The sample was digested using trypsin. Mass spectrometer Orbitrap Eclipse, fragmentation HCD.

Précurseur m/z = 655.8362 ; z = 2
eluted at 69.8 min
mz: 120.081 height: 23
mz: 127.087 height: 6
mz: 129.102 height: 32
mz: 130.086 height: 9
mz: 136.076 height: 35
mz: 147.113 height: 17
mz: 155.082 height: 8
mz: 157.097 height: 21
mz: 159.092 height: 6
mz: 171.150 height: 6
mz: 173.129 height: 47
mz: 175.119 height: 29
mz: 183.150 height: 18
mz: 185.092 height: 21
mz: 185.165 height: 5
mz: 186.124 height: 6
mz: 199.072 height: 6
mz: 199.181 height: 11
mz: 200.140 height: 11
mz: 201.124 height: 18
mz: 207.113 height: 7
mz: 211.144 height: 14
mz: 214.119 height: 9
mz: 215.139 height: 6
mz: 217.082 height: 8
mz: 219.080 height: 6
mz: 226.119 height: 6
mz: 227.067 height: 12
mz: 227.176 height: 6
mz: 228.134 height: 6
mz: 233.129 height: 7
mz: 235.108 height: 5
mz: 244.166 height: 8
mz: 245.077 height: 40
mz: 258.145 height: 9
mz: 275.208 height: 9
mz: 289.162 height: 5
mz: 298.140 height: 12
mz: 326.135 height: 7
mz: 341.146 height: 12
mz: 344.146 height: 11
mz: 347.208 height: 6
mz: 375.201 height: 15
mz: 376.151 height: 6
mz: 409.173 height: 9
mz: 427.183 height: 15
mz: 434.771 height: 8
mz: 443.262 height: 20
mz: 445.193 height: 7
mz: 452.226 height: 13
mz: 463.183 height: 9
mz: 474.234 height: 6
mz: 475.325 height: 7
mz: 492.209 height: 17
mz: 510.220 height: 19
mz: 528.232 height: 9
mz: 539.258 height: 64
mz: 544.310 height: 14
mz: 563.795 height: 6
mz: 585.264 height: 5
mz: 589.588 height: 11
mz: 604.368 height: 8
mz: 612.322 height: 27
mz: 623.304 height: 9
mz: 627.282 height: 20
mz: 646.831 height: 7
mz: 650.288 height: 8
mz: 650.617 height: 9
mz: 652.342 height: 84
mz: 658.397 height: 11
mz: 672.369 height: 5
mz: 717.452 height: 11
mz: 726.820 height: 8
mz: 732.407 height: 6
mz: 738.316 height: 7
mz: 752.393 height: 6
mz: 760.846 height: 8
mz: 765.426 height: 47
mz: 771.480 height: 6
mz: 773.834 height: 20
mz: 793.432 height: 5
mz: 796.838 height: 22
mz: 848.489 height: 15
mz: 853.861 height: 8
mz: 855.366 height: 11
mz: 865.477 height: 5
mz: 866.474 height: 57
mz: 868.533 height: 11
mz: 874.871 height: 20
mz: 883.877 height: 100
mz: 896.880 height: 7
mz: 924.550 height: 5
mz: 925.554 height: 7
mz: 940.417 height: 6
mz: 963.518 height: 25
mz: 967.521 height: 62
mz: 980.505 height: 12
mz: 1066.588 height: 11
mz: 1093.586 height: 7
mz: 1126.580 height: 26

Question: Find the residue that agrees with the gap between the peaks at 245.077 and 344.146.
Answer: The match is valine (V): gap 99.069, residue mass 99.068.

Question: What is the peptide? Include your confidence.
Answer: EDVTTLLSYNR
Chance of being right: 0.99

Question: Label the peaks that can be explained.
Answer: 136.076: imm. Y | 175.119: y1+ | 217.082: a2+ | 227.067: b2-H2O+ | 245.077: b2+ | 289.162: y2+ | 326.135: b3-H2O+ | 344.146: b3+ | 427.183: b4-H2O+ | 445.193: b4+ | 452.226: y3+ | 528.232: b5-H2O+ | 539.258: y4+ | 646.831: precursor-H2O++ | 652.342: y5+ | 765.426: y6+ | 866.474: y7+ | 967.521: y8+ | 1066.588: y9+
Likely also present: VNAGDQPGADLGPLITPQAK/3 at m/z 654.68, with 147.113: y1+ | 214.119: b2+ | 443.262: y4+ | 544.310: y5+ | 585.264: b6+ | 924.550: y9+